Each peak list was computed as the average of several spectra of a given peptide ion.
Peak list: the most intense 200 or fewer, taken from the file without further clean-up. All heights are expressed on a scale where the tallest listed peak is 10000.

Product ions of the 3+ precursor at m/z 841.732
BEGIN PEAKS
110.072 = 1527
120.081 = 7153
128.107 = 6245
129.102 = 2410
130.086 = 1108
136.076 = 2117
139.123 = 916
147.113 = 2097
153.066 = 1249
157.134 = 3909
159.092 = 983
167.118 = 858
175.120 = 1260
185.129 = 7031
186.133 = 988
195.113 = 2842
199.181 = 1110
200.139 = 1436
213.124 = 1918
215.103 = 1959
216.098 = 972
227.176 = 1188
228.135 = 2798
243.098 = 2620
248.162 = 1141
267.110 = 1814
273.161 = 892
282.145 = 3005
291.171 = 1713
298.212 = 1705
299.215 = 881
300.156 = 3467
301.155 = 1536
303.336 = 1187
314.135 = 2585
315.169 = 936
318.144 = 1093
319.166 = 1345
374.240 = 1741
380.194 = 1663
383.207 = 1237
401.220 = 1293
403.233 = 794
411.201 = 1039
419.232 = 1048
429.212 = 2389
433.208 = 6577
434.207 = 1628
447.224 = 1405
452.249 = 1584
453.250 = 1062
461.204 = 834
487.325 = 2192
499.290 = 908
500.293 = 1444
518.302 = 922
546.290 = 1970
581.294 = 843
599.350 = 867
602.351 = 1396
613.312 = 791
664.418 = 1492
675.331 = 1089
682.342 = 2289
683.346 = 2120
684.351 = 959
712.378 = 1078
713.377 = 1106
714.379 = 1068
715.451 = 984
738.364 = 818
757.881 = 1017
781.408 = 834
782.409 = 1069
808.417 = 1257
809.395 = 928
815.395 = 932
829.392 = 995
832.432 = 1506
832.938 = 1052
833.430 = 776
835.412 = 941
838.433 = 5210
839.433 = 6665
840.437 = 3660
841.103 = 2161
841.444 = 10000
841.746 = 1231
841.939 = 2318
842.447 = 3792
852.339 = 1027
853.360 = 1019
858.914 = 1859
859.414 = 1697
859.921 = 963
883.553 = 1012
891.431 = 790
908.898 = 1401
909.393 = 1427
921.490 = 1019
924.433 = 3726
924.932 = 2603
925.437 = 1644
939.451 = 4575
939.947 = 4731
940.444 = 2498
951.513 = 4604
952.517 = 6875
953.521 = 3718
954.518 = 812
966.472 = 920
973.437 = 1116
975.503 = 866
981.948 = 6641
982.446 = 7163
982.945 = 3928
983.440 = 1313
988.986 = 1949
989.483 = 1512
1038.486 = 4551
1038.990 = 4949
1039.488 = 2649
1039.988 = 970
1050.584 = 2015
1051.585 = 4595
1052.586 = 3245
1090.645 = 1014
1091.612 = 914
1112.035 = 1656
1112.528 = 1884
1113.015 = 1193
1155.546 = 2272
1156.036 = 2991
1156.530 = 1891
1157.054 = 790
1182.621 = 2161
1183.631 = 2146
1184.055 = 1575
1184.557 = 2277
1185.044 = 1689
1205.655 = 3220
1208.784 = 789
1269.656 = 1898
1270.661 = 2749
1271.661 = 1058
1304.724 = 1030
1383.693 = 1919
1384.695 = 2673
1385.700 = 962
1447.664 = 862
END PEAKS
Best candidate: [Carbamyl]-LGSFLDMSDEDRDFHIDINIK (prob. 99%)
Elemental formula: C109H167N29O38S; Explained intensity: 29%; Order taken from the database: E10-D13, F14-H15, N19-I20
Peak annotations:
- 110.072: immonium H
- 120.081: immonium F
- 129.102: a(1)+
- 130.086: y(1)-NH3+
- 147.113: y(1)+
- 273.161: a(3)+
- 301.155: b(3)+
- 374.240: y(3)+
- 487.325: y(4)+
- 500.293: y(8)++
- 602.351: y(5)+
- 715.451: y(6)+
- 757.881: y(12)++
- 815.395: y(13)++
- 858.914: y(14)++
- 859.414: y(14)++ iso1
- 859.921: y(14)++ iso2
- 924.433: y(15)++
- 924.932: y(15)++ iso1
- 925.437: y(15)++ iso2
- 973.437: y(16)-NH3++
- 981.948: y(16)++
- 982.446: y(16)++ iso1
- 982.945: y(16)++ iso2
- 983.440: y(16)++ iso3
- 1038.486: y(17)++
- 1038.990: y(17)++ iso1
- 1039.488: y(17)++ iso2
- 1039.988: y(17)++ iso3
- 1112.035: y(18)++
- 1112.528: y(18)++ iso1
- 1113.015: y(18)++ iso2
- 1155.546: y(19)++
- 1156.036: y(19)++ iso1
- 1156.530: y(19)++ iso2
- 1184.055: y(20)++
- 1184.557: y(20)++ iso1
- 1185.044: y(20)++ iso2

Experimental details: Source species: Escherichia coli. MS/MS fragmentation: HCD.